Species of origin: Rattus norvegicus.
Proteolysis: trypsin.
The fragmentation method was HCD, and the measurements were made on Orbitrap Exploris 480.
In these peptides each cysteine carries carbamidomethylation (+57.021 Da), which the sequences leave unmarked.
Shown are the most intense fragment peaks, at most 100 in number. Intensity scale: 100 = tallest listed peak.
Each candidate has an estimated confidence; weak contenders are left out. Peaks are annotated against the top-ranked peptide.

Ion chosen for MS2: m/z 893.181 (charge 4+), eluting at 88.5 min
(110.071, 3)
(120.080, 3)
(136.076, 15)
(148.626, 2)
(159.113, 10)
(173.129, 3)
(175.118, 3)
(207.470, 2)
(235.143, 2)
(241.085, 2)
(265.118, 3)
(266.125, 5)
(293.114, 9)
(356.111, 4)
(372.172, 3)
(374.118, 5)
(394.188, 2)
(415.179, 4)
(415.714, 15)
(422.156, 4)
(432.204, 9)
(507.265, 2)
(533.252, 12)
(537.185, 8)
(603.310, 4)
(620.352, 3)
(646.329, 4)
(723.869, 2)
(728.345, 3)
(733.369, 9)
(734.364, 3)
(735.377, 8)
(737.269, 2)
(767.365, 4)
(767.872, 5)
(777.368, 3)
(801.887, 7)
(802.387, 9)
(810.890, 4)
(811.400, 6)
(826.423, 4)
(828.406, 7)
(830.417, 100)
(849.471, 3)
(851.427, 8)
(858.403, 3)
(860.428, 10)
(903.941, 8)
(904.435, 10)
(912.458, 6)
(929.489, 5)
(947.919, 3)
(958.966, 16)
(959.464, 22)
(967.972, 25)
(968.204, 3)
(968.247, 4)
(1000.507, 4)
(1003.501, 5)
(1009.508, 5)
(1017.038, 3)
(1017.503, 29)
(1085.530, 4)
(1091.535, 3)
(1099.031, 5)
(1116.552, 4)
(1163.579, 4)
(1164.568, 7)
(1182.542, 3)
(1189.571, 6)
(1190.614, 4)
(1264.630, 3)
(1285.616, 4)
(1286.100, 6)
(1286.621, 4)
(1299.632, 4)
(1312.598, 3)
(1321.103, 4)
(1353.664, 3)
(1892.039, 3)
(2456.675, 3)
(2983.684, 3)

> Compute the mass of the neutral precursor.
It comes to 3568.695 Da, via (m/z − 1.00728) × 4.

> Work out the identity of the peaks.
y1+ +R at 175.12 | y3+ +PC at 432.20 | y4+ +T at 533.25 | y5+ +I at 646.33 | y6+ +S at 733.37 | y7+ +P at 830.42 | y7++ at 415.71 | y8+ +V at 929.49 | y9+ +A at 1000.51 | b2+ +HQ at 266.13 | b3+ +Q at 394.19 | b4+ +L at 507.27 | b5+ +L at 620.35 | b6+ +D at 735.38 | b11+ at 1299.63 | b12++ +F at 723.87 | b13++ +S at 767.37 | b14++ +S at 810.89 | b15++ +V at 860.43 | b16++ +S at 903.94 | b17++ +Q at 967.97 | b18++ +V at 1017.50 | b19++ +Y at 1099.03 | b20++ +E at 1163.58 | b22++ +ED at 1285.62 | b23++ +A at 1321.10 | y3-NH3+ at 415.18 | y8-NH3+ at 912.46 | b14-H2O++ at 801.89 | b14-NH3++ at 802.39 | b15-H2O++ at 851.43 | b17-H2O++ at 958.97 | b17-NH3++ at 959.46 | b23-NH3++ at 1312.60 | YE-CO internal at 265.12 | YE internal at 293.11 | EED-H2O internal at 356.11 | EED internal at 374.12 | YEE internal at 422.16 | YEED internal at 537.19 | imm(H) at 110.07 | imm(F) at 120.08 | imm(Y) at 136.08 | b13++ 13C at 767.87 | b16++ 13C at 904.44

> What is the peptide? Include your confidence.
- HQQLLDLAQDHFSSVSQVYEEDAVPSITPCR | 99%

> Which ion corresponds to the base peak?
What appears at m/z 830.417 is y7+, namely the last 7 residues (PSITPCR), charge 1+.

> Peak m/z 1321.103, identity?
You are looking at b23++ at m/z 1321.103, which corresponds to the first 23 residues (HQQLLDLAQDHFSSVSQVYEEDA), charge 2+.